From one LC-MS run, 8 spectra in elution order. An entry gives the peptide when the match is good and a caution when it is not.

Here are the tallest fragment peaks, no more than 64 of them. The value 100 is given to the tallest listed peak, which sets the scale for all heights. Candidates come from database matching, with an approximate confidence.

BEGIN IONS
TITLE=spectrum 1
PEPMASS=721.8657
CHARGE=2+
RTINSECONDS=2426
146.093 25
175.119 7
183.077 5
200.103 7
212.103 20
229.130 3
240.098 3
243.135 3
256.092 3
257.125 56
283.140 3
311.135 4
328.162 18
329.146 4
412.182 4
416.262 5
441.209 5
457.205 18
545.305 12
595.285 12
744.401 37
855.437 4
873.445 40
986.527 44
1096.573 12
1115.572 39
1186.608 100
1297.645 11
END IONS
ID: (+57.02)-AQAELEAQELQR - 70%; or other - 30%
Fragment ions:
- y1, 175.12
- y3, 416.26
- y4, 545.31
- y6, 744.40
- y7, 873.45
- y8, 986.53
- y9, 1115.57
- y10, 1186.61
- b2, 257.13
- b3, 328.16
- b4, 457.21
- y7-18, 855.44
- y11-17, 1297.65
- b2-17, 240.10
- b3-17, 311.14
- a2, 229.13
- int(QA), 200.10
- int(EL), 243.14
- int(QAE), 329.15

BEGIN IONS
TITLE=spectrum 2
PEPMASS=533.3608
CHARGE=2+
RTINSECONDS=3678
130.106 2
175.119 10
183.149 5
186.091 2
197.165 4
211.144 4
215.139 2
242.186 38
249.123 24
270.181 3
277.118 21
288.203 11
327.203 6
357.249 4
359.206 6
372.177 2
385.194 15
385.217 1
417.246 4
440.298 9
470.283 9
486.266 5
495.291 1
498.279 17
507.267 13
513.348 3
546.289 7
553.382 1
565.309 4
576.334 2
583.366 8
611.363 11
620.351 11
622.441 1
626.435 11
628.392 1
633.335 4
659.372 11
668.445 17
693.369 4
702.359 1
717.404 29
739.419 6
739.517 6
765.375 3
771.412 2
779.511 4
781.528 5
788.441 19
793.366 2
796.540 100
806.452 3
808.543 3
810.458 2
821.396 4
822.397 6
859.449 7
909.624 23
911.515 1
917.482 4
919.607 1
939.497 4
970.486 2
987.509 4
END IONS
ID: (+57.02)-VIGLLRPLK - 85%; or other - 15%
Chemical formula: C50H92N14O11
Mass error: +0.0 ppm
Protein match: Titin (Ttn, A2ASS6)
Protein positions: 13984-13992
Fragment ions:
- y3, 357.25
- y4, 513.35
- y5, 626.44
- y6, 739.52
- y7, 796.54
- y8, 909.62
- b2, 270.18
- b3, 327.20
- b8, 919.61
- y7-17, 779.51
- a2, 242.19
- int(GLLR), 440.30

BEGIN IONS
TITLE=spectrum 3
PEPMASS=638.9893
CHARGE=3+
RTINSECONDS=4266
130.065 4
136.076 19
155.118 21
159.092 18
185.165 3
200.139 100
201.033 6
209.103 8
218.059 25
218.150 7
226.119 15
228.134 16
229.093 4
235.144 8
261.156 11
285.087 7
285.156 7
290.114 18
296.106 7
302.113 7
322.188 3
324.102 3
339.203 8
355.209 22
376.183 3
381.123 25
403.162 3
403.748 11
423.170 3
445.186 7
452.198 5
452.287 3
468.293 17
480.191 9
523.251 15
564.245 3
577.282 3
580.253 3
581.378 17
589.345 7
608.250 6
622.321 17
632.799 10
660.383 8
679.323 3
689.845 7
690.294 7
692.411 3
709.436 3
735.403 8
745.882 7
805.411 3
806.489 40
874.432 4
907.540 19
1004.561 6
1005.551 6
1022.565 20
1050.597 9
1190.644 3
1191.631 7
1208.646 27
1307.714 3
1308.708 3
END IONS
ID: (+57.02)-GIGC(+57.02)YVWDTPQILHAK - 75%; or other - 25%
Fragment ions:
- y2, 218.15
- y3, 355.21
- y4, 468.29
- y5, 581.38
- y6, 709.44
- y7, 806.49
- y7^2+, 403.75
- y8, 907.54
- y9, 1022.57
- y10, 1208.65
- y11, 1307.71
- b2, 228.13
- b3, 285.16
- b4, 445.19
- b5, 608.25
- y6-17, 692.41
- y9-18, 1004.56
- a2, 200.14
- a5, 580.25
- int(HA), 209.10
- int(GC(+57.02)), 218.06
- int(PQ), 226.12
- int(C(+57.02)Y-28), 296.11
- int(WD), 302.11
- int(LHA), 322.19
- int(C(+57.02)Y), 324.10
- int(PQI), 339.20
- int(GC(+57.02)Y), 381.12
- int(WDT), 403.16
- int(C(+57.02)YV), 423.17
- int(PQIL), 452.29
- int(GC(+57.02)YV), 480.19
- int(YVWD), 564.25
- int(PQILH), 589.35
- int(PQILHA), 660.38
- imm. Y, 136.08
- imm. W, 159.09
- y11 iso1, 1308.71

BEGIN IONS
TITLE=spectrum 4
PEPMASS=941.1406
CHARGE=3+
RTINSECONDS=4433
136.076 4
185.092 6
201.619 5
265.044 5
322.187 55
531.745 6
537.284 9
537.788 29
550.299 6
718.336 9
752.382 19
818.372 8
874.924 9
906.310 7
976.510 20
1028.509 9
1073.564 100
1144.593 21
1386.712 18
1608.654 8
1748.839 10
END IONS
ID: PSFC(+57.02)TKPITC(+57.02)KDELAPPTLDLDFR - 90%
Chemical formula: C125H197N31O39S2
Mass error: +6.1 ppm
Protein match: Titin (Ttn, A2ASS6)
Protein positions: 18591-18614
Fragment ions:
- y2, 322.19
- y4, 550.30
- y8, 976.51
- y9, 1073.56
- y9^2+, 537.28
- y10, 1144.59
- y12, 1386.71
- b2, 185.09
- b7, 818.37
- b12^2+, 718.34
- b15, 1748.84
- b15^2+, 874.92

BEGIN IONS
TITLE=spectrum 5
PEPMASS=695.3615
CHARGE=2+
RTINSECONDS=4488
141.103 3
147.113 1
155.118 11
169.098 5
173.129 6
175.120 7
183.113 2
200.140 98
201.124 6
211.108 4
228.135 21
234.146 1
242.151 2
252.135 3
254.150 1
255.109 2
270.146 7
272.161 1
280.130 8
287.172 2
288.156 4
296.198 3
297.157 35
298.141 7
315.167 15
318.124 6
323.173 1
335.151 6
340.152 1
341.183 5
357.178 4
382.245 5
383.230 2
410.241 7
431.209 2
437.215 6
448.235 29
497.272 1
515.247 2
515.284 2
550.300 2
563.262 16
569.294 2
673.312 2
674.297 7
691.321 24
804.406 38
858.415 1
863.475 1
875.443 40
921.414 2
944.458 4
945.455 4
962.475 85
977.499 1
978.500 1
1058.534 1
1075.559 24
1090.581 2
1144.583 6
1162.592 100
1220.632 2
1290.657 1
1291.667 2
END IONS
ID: (+57.02)-GLSLSALQDLC(+57.02)R - 55%; or other - 45%
Fragment ions:
- y1, 175.12
- y2, 335.15
- y3, 448.24
- y4, 563.26
- y5, 691.32
- y6, 804.41
- y7, 875.44
- y8, 962.48
- y9, 1075.56
- y10, 1162.59
- b2, 228.14
- b3, 315.17
- b5, 515.28
- y2-17, 318.12
- y3-17, 431.21
- y5-18, 673.31
- y5-17, 674.30
- y7-17, 858.42
- y8-18, 944.46
- y8-17, 945.46
- y9-17, 1058.53
- y10-18, 1144.58
- b3-18, 297.16
- b4-18, 410.24
- b5-18, 497.27
- a2, 200.14
- a3, 287.17
- int(LS-28), 173.13
- int(LS-18), 183.11
- int(LS), 201.12
- int(LQ), 242.15
- int(LSA-18), 254.15
- int(SLS-18), 270.15
- int(LSA), 272.16
- int(SLS), 288.16
- int(LQD), 357.18

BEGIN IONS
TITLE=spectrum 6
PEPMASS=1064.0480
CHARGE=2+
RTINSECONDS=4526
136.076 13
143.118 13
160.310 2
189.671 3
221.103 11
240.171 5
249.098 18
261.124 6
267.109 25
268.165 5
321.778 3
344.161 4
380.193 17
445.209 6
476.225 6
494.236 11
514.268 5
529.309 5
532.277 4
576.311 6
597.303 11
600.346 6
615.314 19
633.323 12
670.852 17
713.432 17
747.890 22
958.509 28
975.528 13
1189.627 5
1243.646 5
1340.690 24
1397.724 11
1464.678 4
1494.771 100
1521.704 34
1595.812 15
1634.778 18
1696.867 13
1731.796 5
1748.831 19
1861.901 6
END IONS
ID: (+57.02)-LPYTTPGPPSTPWVSNVTR - 65%; or other - 35%
Fragment ions:
- y5, 576.31
- y8, 958.51
- y11, 1243.65
- y12, 1340.69
- y12^2+, 670.85
- y13, 1397.72
- y14, 1494.77
- y14^2+, 747.89
- y15, 1595.81
- y16, 1696.87
- b2, 268.17
- b4, 532.28
- b5, 633.32
- b4-18, 514.27
- b5-18, 615.31
- a1, 143.12
- a2, 240.17
- int(PY), 261.12
- imm. Y, 136.08

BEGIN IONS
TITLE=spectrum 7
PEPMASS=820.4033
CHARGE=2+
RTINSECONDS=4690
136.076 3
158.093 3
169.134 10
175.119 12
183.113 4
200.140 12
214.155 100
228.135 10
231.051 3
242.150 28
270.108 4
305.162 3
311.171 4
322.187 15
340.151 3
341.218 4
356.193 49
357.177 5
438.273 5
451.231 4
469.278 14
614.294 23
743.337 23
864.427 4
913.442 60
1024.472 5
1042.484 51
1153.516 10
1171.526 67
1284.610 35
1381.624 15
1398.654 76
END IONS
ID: (+57.02)-ALNLEEGIEYEFR - 70%; or other - 30%
Fragment ions:
- y1, 175.12
- y2, 322.19
- y3, 451.23
- y4, 614.29
- y5, 743.34
- y7, 913.44
- y8, 1042.48
- y9, 1171.53
- y10, 1284.61
- y11, 1398.65
- b2, 242.15
- b3, 356.19
- b4, 469.28
- y1-17, 158.09
- y2-17, 305.16
- y8-18, 1024.47
- y9-18, 1153.52
- y11-17, 1381.62
- a2, 214.16
- int(LN-28), 200.14
- int(LN), 228.14
- int(LNL), 341.22
- int(NLE), 357.18
- imm. Y, 136.08

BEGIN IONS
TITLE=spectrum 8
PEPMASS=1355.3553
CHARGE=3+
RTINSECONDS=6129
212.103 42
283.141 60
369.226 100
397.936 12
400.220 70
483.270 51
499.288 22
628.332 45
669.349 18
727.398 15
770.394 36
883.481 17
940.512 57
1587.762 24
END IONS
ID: (+57.02)-ATAVVEVNVLDKPGPPAAFDITDVTNESC(+57.02)LLTWNPPR - 40%; or other - 60%
Fragment ions:
- y3, 369.23
- y4, 483.27
- y5, 669.35
- y6, 770.39
- y7, 883.48
- y13, 1587.76
- b4, 400.22
- b5, 499.29
- b6, 628.33
- b7, 727.40
- b9, 940.51
- b2-18, 212.10
- b3-18, 283.14

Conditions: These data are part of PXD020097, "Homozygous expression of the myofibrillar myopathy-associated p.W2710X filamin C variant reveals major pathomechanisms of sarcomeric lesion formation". The sample derives from Mus musculus. Sample details: material: soleus muscle fiber sarcoplasm, laser-microdissected; extract: tryptic digest. The protease here was trypsin. The instrument used was Q Exactive.